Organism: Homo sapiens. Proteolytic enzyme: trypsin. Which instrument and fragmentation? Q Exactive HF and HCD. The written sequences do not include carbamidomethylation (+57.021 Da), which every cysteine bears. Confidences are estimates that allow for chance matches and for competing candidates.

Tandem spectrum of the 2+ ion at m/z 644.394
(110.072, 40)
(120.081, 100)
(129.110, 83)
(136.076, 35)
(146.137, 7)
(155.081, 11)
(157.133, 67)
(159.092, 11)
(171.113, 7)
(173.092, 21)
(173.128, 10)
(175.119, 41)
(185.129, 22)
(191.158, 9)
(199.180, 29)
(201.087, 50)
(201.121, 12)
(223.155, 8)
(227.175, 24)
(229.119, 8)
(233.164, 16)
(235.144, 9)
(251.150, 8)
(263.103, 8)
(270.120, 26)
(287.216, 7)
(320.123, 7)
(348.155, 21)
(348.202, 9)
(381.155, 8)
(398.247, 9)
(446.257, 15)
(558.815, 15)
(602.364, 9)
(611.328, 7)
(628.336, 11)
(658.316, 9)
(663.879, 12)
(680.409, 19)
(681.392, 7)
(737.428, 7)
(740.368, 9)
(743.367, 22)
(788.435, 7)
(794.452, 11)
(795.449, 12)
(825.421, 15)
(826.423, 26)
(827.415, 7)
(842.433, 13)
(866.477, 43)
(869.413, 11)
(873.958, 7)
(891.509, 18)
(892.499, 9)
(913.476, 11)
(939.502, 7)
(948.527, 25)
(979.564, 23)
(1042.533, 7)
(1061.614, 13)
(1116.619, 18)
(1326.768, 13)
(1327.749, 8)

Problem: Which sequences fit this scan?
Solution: LLLGPGGPPTPLR - almost certain, 99%

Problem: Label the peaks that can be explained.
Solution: 175.119 [y1] | 199.180 [a2] | 948.527 [y10] | 227.175 [b2] | 680.409 [y6] | 891.509 [y9] | 446.257 [y9²⁺] | 1061.614 [y11] | 794.452 [y8] | 737.428 [y7]

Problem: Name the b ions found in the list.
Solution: b2.

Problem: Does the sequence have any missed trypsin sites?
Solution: It has none.